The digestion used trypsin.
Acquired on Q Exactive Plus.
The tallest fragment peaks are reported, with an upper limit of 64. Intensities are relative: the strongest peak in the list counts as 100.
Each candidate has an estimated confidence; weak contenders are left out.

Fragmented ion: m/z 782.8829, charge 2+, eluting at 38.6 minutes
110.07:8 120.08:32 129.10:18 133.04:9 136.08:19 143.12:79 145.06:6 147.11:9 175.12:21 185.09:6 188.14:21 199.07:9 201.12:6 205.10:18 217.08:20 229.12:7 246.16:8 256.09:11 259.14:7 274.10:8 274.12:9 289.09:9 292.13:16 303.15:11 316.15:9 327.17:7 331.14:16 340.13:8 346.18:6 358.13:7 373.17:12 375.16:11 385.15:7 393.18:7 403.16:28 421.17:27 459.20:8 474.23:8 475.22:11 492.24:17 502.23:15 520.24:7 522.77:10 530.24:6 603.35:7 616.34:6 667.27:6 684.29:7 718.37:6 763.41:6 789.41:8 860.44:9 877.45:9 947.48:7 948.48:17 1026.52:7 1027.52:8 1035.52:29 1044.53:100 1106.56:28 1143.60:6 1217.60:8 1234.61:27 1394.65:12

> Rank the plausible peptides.
  (+57.02)-LC(+57.02)QASANFQEIAR (highly likely)

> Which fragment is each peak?
143.12 → a1
120.08 → imm(F)
1035.52 → y9
1106.56 → y10
1234.61 → y11
175.12 → y1
948.48 → y8
331.14 → b2
1394.65 → y12
303.15 → a2
133.04 → imm(C(cam))
877.45 → y7
1217.60 → y11-NH3
459.20 → b3
246.16 → y2
763.41 → y6
616.34 → y5
530.24 → b4

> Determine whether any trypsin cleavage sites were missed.
No site was missed.

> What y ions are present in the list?
y1, y2, y5, y6, y7, y8, y9, y10, y11 and y12.

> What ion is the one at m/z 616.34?
That peak, m/z 616.34, is y5: the last 5 residues (QEIAR), charge 1+.

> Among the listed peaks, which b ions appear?
b2, b3 and b4.